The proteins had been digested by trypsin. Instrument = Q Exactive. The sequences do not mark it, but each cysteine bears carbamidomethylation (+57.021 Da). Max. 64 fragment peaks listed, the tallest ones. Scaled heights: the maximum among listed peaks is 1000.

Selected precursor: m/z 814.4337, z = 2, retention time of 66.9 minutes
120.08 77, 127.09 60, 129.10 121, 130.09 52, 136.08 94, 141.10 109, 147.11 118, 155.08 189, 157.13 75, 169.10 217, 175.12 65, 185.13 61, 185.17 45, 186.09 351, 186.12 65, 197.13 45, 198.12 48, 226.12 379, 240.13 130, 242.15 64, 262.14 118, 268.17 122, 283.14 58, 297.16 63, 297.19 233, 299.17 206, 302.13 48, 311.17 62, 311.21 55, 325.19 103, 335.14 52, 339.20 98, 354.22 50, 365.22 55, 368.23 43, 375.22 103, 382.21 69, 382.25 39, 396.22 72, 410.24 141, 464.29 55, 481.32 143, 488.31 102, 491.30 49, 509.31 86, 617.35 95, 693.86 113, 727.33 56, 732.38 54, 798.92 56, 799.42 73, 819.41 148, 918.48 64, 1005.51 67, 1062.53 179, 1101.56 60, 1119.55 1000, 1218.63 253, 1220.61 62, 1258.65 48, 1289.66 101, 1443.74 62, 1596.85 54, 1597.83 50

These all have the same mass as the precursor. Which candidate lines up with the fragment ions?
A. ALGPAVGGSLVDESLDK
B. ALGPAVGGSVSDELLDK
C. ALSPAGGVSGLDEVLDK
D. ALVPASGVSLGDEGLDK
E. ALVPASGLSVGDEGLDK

It is B, ALGPAVGGSVSDELLDK.

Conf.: 99%
Peak annotations:
| m/z | ion |
|---|---|
| 147.11 | y(1) |
| 262.14 | y(2) |
| 375.22 | y(3) |
| 488.31 | y(4) |
| 617.35 | y(5) |
| 732.38 | y(6) |
| 819.41 | y(7) |
| 918.48 | y(8) |
| 1005.51 | y(9) |
| 1062.53 | y(10) |
| 1119.55 | y(11) |
| 1218.63 | y(12) |
| 1289.66 | y(13) |
| 693.86 | y(14)^2 |
| 1443.74 | y(15) |
| 185.13 | b(2) |
| 242.15 | b(3) |
| 339.20 | b(4) |
| 410.24 | b(5) |
| 509.31 | b(6) |
| 129.10 | y(1)-18 |
| 130.09 | y(1)-17 |
| 491.30 | b(6)-18 |
| 157.13 | a(2) |
| 311.21 | a(4) |
| 481.32 | a(6) |
| 127.09 | internal GP-28 |
| 141.10 | internal PA-28 |
| 155.08 | internal GP |
| 169.10 | internal PA |
| 226.12 | internal GPA |
| 268.17 | internal LGP |
| 302.13 | internal VSD |
| 325.19 | internal GPAV |
| 382.21 | internal PAVGG |